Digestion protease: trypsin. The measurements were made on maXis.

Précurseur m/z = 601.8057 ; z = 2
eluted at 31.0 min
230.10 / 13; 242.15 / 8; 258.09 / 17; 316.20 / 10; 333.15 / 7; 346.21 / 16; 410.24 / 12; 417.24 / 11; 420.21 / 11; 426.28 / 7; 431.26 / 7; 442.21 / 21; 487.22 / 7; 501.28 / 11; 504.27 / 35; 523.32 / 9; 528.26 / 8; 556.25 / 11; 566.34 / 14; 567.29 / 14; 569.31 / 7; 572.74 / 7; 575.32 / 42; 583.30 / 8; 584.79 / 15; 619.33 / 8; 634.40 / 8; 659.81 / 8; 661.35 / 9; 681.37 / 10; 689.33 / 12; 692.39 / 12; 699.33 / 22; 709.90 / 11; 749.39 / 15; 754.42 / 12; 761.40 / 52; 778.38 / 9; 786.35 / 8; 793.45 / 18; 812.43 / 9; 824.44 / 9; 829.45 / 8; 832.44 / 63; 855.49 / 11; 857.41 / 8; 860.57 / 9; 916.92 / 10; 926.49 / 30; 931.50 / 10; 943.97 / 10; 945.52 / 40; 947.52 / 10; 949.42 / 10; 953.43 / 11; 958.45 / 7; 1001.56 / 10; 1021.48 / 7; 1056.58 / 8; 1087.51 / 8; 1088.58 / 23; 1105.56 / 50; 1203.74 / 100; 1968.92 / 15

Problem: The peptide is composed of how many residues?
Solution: The peptide is 11 residues long.

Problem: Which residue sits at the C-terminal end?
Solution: It is lysine (K).

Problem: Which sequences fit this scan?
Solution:
- PC(cam)LAWASAQAK - 99%

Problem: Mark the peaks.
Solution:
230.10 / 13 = a2; 242.15 / 8 = unassigned; 258.09 / 17 = b2; 316.20 / 10 = unassigned; 333.15 / 7 = unassigned; 346.21 / 16 = y3; 410.24 / 12 = unassigned; 417.24 / 11 = y4; 420.21 / 11 = unassigned; 426.28 / 7 = unassigned; 431.26 / 7 = unassigned; 442.21 / 21 = b4; 487.22 / 7 = unassigned; 501.28 / 11 = unassigned; 504.27 / 35 = y5; 523.32 / 9 = unassigned; 528.26 / 8 = unassigned; 556.25 / 11 = unassigned; 566.34 / 14 = unassigned; 567.29 / 14 = unassigned; 569.31 / 7 = unassigned; 572.74 / 7 = unassigned; 575.32 / 42 = y6; 583.30 / 8 = unassigned; 584.79 / 15 = unassigned; 619.33 / 8 = unassigned; 634.40 / 8 = unassigned; 659.81 / 8 = unassigned; 661.35 / 9 = unassigned; 681.37 / 10 = unassigned; 689.33 / 12 = unassigned; 692.39 / 12 = unassigned; 699.33 / 22 = b6; 709.90 / 11 = unassigned; 749.39 / 15 = unassigned; 754.42 / 12 = unassigned; 761.40 / 52 = y7; 778.38 / 9 = unassigned; 786.35 / 8 = b7; 793.45 / 18 = unassigned; 812.43 / 9 = unassigned; 824.44 / 9 = unassigned; 829.45 / 8 = unassigned; 832.44 / 63 = y8; 855.49 / 11 = unassigned; 857.41 / 8 = b8; 860.57 / 9 = unassigned; 916.92 / 10 = unassigned; 926.49 / 30 = unassigned; 931.50 / 10 = unassigned; 943.97 / 10 = unassigned; 945.52 / 40 = y9; 947.52 / 10 = unassigned; 949.42 / 10 = unassigned; 953.43 / 11 = unassigned; 958.45 / 7 = unassigned; 1001.56 / 10 = unassigned; 1021.48 / 7 = unassigned; 1056.58 / 8 = unassigned; 1087.51 / 8 = y10-H2O; 1088.58 / 23 = unassigned; 1105.56 / 50 = y10; 1203.74 / 100 = unassigned; 1968.92 / 15 = unassigned